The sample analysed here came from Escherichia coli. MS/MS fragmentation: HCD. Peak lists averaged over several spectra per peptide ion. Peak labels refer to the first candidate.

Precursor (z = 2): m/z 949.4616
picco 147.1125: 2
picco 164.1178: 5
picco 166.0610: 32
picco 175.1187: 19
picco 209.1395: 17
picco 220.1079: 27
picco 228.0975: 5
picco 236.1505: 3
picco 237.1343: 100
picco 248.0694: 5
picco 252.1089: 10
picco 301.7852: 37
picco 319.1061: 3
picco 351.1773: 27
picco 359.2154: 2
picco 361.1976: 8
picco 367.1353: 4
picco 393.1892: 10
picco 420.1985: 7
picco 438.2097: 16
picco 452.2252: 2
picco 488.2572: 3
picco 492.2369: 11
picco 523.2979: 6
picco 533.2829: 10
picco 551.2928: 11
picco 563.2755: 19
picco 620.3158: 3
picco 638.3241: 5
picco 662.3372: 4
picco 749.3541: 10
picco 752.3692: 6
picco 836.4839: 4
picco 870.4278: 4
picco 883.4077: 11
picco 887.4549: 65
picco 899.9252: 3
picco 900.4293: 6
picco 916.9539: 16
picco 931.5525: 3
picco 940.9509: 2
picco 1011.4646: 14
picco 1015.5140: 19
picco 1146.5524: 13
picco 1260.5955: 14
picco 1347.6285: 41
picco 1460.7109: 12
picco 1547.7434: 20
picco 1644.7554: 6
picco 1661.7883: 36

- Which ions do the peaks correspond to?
  175.1187: y1 | 209.1395: a2 | 237.1343: b2 | 252.1089: HN internal | 351.1773: b3 | 361.1976: y2 | 420.1985: b4-H2O | 438.2097: b4 | 452.2252: HNSL internal | 492.2369: y3 | 523.2979: a5 | 533.2829: b5-H2O | 551.2928: b5 | 563.2755: y4 | 620.3158: b6-H2O | 638.3241: b6 | 662.3372: y5 | 752.3692: b7 | 870.4278: y7-NH3 | 883.4077: b8 | 887.4549: y7 | 899.9252: y15++ | 900.4293: y15++ 13C | 940.9509: precursor-NH3++ | 1011.4646: b9 | 1015.5140: y8 | 1146.5524: y9 | 1260.5955: y10 | 1347.6285: y11 | 1460.7109: y12 | 1547.7434: y13 | 1644.7554: y14-NH3 | 1661.7883: y14

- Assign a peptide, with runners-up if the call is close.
  VHNSLSNMQPQVAMWR
Match confidence: high

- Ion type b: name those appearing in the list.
  b2, b3, b4, b5, b6, b7, b8 and b9.

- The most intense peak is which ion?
  For m/z 237.1343, the assignment is b2: the first 2 residues (VH), charge 1+.

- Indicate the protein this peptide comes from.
  Outer membrane protein assembly factor BamA (bamA, P0A940), residues 532 to 547.